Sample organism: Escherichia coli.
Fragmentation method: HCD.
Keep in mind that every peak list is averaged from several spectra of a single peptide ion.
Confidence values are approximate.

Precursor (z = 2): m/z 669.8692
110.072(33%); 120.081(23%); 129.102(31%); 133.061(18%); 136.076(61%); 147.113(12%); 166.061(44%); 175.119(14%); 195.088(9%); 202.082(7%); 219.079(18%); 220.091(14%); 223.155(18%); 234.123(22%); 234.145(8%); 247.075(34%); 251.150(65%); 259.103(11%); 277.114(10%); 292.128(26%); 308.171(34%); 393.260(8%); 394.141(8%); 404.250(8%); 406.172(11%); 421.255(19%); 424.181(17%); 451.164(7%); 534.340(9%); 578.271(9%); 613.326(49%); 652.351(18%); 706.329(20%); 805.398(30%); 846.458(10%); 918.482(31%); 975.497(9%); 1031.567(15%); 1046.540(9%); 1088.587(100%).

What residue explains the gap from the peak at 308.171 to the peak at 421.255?
Observed difference: 113.084. Matching residue: leucine or isoleucine (L/I). Residue mass: 113.084.

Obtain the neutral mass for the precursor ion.
1337.724 Da [(m/z − 1.00728) × 2].

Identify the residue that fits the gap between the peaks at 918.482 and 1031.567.
That is a gap of 113.085, so it matches leucine or isoleucine (L/I) (residue mass 113.084).

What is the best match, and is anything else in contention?
IHGLLVQSMANR (prob. 99%)

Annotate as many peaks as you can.
y10 1088.587, b2 251.150, y11 2+ 613.326, b3 308.171, imm. H 110.072, y8 918.482, y7 805.398, y6 706.329, b4 421.255, a2 223.155, int. SM 219.079, y9 1031.567, y1 175.119, int. HG 195.088, y5 578.271, b5 534.340, a4 393.260

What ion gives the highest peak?
The identity of the m/z 1088.587 peak is y10: the last 10 residues (GLLVQSMANR), charge 1+.